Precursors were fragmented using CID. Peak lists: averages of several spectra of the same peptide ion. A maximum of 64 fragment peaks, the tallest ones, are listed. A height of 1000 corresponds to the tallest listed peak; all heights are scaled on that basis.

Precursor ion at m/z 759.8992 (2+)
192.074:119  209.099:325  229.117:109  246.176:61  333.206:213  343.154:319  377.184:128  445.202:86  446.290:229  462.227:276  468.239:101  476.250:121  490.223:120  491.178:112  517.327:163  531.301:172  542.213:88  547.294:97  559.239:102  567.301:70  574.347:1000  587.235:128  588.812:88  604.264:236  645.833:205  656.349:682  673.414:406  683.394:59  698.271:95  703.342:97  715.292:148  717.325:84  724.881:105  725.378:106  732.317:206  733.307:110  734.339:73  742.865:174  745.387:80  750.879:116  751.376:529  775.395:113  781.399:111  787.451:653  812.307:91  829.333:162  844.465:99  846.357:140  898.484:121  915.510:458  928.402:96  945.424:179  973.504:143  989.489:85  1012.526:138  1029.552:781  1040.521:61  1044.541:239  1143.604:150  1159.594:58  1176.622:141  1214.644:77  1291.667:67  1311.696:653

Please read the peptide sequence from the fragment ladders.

Taking the precursor at m/z 759.8992 with its charge of 2+, we get a neutral mass of 1517.784 Da.

y-ion ladder, read starting at the C-terminus, from H2O plus a proton (19.018):
y2 246.176: +227.158 = possibly A + R, or K + V
y3 333.206: +87.030 = S
y4 446.290: +113.084 = L/I
y5 517.327: +71.037 = A
y6 574.347: +57.020 = G
y7 673.414: +99.067 = V
y8 787.451: +114.037 = N
y9 915.510: +128.059 = Q
y10 1029.552: +114.042 = N
y11 1176.622: +147.070 = F
From the final y ion to the full peptide (MH+): 342.17 = possibly R + W

b ions, from the N-terminus, starting at a proton (1.007):
b2 229.117: +228.110 = possibly D + L/I, or E + V, or M + P
b3 343.154: +114.037 = N
b4 490.223: +147.069 = F
b5 604.264: +114.041 = N
b6 732.317: +128.053 = Q
b7 846.357: +114.040 = N
b8 945.424: +99.067 = V

Combined: <gap 228.110>NFNQNVGALS<gap 227.158>. These steps give only the mass of each gap. Read L as L or I.

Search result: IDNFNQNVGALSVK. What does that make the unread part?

228.110 Da is ID, whose residues add up to 228.111.
227.158 Da is VK, whose residues add up to 227.163.
Its calculated mass is 1517.784 Da, and the precursor gives 1517.784.

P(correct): 99%
Ion assignments: {"229.117": "b2", "246.176": "y2", "333.206": "y3", "343.154": "b3", "446.290": "y4", "462.227": "a4", "490.223": "b4", "491.178": "internal-DNFN", "517.327": "y5", "574.347": "y6", "587.235": "b5-NH3", "588.812": "y11(2+)", "604.264": "b5", "645.833": "y12(2+)", "673.414": "y7", "703.342": "y13(2+)", "715.292": "b6-NH3", "732.317": "b6", "750.879": "prec-H2O(2+)", "751.376": "prec-NH3(2+)", "787.451": "y8", "829.333": "b7-NH3", "846.357": "b7", "898.484": "y9-NH3", "915.510": "y9", "928.402": "b8-NH3", "945.424": "b8", "1012.526": "y10-NH3", "1029.552": "y10", "1159.594": "y11-NH3", "1176.622": "y11"}